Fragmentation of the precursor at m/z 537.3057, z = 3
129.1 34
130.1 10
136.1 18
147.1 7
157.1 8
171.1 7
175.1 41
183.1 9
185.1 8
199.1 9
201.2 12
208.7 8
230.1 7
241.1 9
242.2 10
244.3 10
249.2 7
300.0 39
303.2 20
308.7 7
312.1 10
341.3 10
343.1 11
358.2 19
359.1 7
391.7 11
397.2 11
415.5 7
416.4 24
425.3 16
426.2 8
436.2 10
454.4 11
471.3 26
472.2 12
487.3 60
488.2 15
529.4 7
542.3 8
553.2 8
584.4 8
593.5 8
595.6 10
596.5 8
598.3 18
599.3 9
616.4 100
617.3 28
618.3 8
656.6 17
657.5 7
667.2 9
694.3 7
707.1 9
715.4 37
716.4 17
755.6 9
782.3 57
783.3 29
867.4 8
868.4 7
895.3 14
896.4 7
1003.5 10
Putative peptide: [-17.0265]-QEALKNDLVEALKR - almost certain
Modifications: ammonia loss on the N-terminus
Explained intensity: 59%
Protein's organism: Rattus norvegicus
Observed mass: 1608.895 Da
Order not fixed by the main ion series: Q1-E2
Fragment matches:
129.1 34 ?
130.1 10 ?
136.1 18 ?
147.1 7 ?
157.1 8 y1-H2O
171.1 7 ?
175.1 41 y1
183.1 9 ?
185.1 8 ?
199.1 9 ?
201.2 12 ?
208.7 8 y3^2+
230.1 7 ?
241.1 9 b2
242.2 10 ?
244.3 10 y4^2+
249.2 7 ?
300.0 39 ?
303.2 20 y2
308.7 7 y5^2+
312.1 10 b3
341.3 10 ?
343.1 11 ?
358.2 19 y6^2+
359.1 7 ?
391.7 11 b7^2+
397.2 11 a4
415.5 7 ?
416.4 24 y3
425.3 16 b4
426.2 8 ?
436.2 10 ?
454.4 11 ?
471.3 26 ?
472.2 12 ?
487.3 60 y4
488.2 15 y4 isotope
529.4 7 y9^2+
542.3 8 ?
553.2 8 b5
584.4 8 y10-H2O^2+
593.5 8 y10^2+
595.6 10 ?
596.5 8 ?
598.3 18 ?
599.3 9 ?
616.4 100 y5
617.3 28 y5 isotope
618.3 8 ?
656.6 17 ?
657.5 7 ?
667.2 9 b6
694.3 7 ?
707.1 9 ?
715.4 37 y6
716.4 17 y6 isotope
755.6 9 ?
782.3 57 b7
783.3 29 b7 isotope
867.4 8 ?
868.4 7 ?
895.3 14 b8
896.4 7 b8 isotope
1003.5 10 ?

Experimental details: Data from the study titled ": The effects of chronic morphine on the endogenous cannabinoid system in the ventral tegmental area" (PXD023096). Origin (species): Rattus norvegicus. Experimental condition: strain: Sprague Dawley; material: ventral tegmental area tissue; extract: RIPA lysate, SDS-PAGE in-gel trypsin digest. Source instrument: Orbitrap Fusion Lumos. Fragment m/z values are accurate only to about 0.5.